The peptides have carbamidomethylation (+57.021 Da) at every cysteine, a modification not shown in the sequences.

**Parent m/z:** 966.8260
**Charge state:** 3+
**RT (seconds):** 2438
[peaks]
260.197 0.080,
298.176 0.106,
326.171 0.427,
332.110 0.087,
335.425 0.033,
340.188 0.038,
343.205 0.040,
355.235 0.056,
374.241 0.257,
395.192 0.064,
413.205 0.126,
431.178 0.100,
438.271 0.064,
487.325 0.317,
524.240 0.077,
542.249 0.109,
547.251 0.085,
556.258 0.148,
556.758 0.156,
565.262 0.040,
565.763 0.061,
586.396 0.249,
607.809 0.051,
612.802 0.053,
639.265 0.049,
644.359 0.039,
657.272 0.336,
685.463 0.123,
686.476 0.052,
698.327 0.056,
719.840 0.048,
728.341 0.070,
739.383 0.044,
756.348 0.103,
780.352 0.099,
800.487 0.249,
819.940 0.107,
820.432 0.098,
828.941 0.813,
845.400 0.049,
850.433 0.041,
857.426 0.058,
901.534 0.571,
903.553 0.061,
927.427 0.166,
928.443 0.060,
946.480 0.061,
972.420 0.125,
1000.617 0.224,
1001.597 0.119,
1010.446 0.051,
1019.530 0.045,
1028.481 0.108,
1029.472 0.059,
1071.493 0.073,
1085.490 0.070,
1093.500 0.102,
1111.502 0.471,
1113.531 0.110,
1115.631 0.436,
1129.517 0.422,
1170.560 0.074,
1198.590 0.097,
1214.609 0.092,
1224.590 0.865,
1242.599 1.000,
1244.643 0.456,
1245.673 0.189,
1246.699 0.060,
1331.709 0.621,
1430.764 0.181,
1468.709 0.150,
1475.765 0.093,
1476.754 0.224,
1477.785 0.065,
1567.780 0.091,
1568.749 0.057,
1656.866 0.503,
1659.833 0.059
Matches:
- IEGVDHEFTTIPEVSEDVTDVVLNLK (0.99)
Mods: none
Chemical formula: C128H204N30O46
Calculated mass: 2897.4546 Da
Precursor mass error: +0.5 ppm
Share of listed intensity explained: 74%
Backbone bonds with an ion: 16 of 25
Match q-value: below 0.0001
Explained peaks:
- b11, 1242.599
- b11-H2O, 1224.590
- y15++, 828.941
- y12, 1331.709
- y8, 901.534
- y15, 1656.866
- b10-H2O, 1111.502
- y10, 1115.631
- int(PEV), 326.171
- b10, 1129.517
- int(PEVSED), 657.272
- y4, 487.325
- y3, 374.241
- y7, 800.487
- y5, 586.396
- y9, 1000.617
- y13, 1430.764
- b8, 927.427
- b10-H2O++ iso1, 556.758
- b13, 1468.709
- b10-H2O++, 556.258
- int(PEVS), 413.205
- y6, 685.463
- int(PEVSE), 542.249
- b9, 1028.481
- y15-H2O++, 819.940
- int(VSED), 431.178
- b7, 780.352
- y15-NH3++, 820.432
- a11, 1214.609
- b14, 1567.780
- int(SED), 332.110
- y2, 260.197
- b11-H2O++, 612.802
- b9-H2O, 1010.446
- b10++, 565.262
- int(IPE), 340.188

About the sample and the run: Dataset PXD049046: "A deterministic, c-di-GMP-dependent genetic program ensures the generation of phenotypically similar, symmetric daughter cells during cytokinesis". The sample was taken from Myxococcus xanthus. Conditions of this sample: material: cells; treatment: biotin 100 µM and cephalexin 35 µg/ml; time: 4 h; medium: 1% CTT liquid medium; extract: streptavidin enrichment of biotinylated proteins, on-bead tryptic digest. Cleaved with trypsin. Mass spectrometer Orbitrap Exploris 480, fragmentation HCD.